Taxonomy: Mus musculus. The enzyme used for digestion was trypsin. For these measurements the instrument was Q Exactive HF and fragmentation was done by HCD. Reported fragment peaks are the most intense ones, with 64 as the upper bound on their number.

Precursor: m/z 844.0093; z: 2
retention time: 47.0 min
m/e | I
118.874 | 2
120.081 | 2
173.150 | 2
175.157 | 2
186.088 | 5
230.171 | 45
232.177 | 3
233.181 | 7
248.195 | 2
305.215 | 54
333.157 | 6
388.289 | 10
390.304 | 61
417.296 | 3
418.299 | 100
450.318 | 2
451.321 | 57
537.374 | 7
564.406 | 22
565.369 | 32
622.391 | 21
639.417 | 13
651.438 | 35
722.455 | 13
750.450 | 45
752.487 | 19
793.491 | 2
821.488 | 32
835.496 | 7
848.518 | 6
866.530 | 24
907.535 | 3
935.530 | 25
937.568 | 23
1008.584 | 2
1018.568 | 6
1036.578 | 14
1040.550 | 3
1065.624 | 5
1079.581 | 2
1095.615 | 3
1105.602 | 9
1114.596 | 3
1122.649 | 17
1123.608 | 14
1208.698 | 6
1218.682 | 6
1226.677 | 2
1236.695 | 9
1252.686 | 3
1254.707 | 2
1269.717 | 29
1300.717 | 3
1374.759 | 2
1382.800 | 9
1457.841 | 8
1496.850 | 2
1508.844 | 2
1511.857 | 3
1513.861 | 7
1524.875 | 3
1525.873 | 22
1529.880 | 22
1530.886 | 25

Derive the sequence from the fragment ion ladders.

From precursor m/z 844.0093 and charge 2+, the neutral mass comes to 1686.004 Da.

In the y series, reading runs from the C-terminus and begins at water plus a proton (19.018):
y1 451.321: +432.303 = K(+304.21)
y2 564.406: +113.085 = L/I
y3 651.438: +87.032 = S
y4 752.487: +101.049 = T
y5 866.530: +114.043 = N
y6 937.568: +71.038 = A
y7 1065.624: +128.056 = Q
y8 1122.649: +57.025 = G
y9 1269.717: +147.068 = F
Beyond the last y ion, up to the whole peptide (MH+): 417.29 = L/I with the terminal +304.21

The b series is read from the N-terminus and starts from a proton (1.007):
b1 418.299: +417.292 = L/I with the terminal +304.21
b2 565.369: +147.070 = F
b3 622.391: +57.022 = G
b4 750.450: +128.059 = Q
b5 821.488: +71.038 = A
b6 935.530: +114.042 = N
b7 1036.578: +101.048 = T
b8 1123.608: +87.030 = S
b9 1236.695: +113.087 = L/I
From the final b ion to the full peptide (MH+, water subtracted): 432.31 = K(+304.21)

Sequence matched: [TMTpro]-IFGQANTSLK[TMTpro] (theoretical mass 1685.996 Da). The mass differences alone cannot distinguish L from I.

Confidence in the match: very strong
Peak identities:
451.32  y1+
564.41  y2+
651.44  y3+
752.49  y4+
866.53  y5+
937.57  y6+
1065.62  y7+
1122.65  y8+
1269.72  y9+
418.30  b1+
565.37  b2+
622.39  b3+
750.45  b4+
821.49  b5+
935.53  b6+
1036.58  b7+
1123.61  b8+
1236.70  b9+
848.52  y5-H2O+
1252.69  y9-NH3+
1018.57  b7-H2O+
1105.60  b8-H2O+
1218.68  b9-H2O+
390.30  a1+
537.37  a2+
722.46  a4+
793.49  a5+
907.54  a6+
1008.58  a7+
1095.62  a8+
1208.70  a9+
835.50  parent-NH3++
186.09  internal-GQ
333.16  internal-FGQ
120.08  imm F
305.22  intact tag